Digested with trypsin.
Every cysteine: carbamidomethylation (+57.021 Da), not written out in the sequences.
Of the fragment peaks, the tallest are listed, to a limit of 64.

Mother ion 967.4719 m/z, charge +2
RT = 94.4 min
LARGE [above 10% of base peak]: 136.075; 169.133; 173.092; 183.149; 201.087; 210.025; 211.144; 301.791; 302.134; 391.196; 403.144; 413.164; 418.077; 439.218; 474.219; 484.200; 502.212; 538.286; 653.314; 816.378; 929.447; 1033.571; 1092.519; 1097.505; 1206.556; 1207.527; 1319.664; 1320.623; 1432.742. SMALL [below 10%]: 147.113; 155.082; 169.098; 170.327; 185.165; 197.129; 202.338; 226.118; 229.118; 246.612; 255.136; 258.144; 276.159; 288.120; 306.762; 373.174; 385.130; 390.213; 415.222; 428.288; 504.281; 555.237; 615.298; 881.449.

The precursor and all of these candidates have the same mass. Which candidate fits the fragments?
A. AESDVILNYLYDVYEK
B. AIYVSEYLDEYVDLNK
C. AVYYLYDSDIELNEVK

A, AESDVILNYLYDVYEK.

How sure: 99%
Explained peaks:
imm Y: 136.08
y1: 147.11
a2: 173.09
b2: 201.09
y2-18: 258.14
y2: 276.16
b3: 288.12
internal SDV: 302.13
b4-18: 385.13
internal LNY: 391.20
b4: 403.14
y3: 439.22
a5: 474.22
b5-18: 484.20
b5: 502.21
internal ILNY: 504.28
y4: 538.29
b6: 615.30
y5: 653.31
y6: 816.38
y7: 929.45
y8: 1092.52
y9: 1206.56
y10: 1319.66
y11: 1432.74